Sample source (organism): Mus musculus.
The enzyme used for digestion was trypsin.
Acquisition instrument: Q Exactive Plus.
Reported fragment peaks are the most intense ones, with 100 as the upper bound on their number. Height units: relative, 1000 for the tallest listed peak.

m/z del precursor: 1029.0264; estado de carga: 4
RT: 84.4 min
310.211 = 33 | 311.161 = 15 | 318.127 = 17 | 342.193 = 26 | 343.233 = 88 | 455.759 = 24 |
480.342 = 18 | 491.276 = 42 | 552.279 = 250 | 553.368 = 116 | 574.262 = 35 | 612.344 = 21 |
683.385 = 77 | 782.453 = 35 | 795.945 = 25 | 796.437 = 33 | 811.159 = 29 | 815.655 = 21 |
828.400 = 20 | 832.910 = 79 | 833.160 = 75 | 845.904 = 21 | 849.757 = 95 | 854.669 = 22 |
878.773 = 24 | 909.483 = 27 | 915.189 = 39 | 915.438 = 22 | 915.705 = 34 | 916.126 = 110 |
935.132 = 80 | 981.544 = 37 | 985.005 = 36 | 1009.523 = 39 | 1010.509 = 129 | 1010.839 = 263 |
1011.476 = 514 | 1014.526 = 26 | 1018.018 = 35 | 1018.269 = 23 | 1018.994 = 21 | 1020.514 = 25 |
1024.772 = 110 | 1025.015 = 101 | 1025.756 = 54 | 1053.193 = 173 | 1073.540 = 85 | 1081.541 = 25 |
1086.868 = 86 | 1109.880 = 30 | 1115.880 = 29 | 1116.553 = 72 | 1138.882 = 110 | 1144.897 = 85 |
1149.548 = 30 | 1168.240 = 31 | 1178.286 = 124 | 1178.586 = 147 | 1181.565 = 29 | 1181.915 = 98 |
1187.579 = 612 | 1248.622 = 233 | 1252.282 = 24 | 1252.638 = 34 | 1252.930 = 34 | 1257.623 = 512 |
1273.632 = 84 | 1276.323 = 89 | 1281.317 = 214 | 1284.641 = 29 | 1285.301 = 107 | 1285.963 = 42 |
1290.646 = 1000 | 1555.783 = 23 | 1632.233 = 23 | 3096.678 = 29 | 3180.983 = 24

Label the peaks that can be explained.
y3 +VPK: 343.23
y5 +PL: 553.37
b5: 612.34
b6 +A: 683.39
b6^2: 342.19
b7 +V: 782.45
b8^2 +Q: 455.76
b9 +A: 981.54
b9^2: 491.28
b14^2: 795.95
b19^2: 1073.54
b22^2 +ERD: 1273.63
b24^3 +SL: 916.13
b25^3 +G: 935.13
b27^3 +PE: 1010.51
b28^3 +Q: 1053.19
b29^3 +T: 1086.87
b30^3 +S: 1115.88
b31^3 +S: 1144.90
b32^3 +Q: 1187.58
b34^3 +PL: 1257.62
b35^3 +V: 1290.65
p-NH3^4: 1024.77
int(PLV): 310.21
b27^3 iso1: 1010.84
p-NH3^4 iso1: 1025.02

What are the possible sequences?
RQVVEAVQAPVQERPEAEEERDSLGPEQTSSQPLVPK (99%)

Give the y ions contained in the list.
y3 and y5.

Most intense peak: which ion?
mz=1290.646; ion=b35^3; description=the first 35 residues (RQVVEAVQAPVQERPEAEEERDSLGPEQTSSQPLV), charge 3+

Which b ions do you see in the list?
b5, b6, b7, b8, b9, b14, b19, b22, b24, b25, b27, b28, b29, b30, b31, b32, b34 and b35.

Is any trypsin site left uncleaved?
2, located after R1 and R21.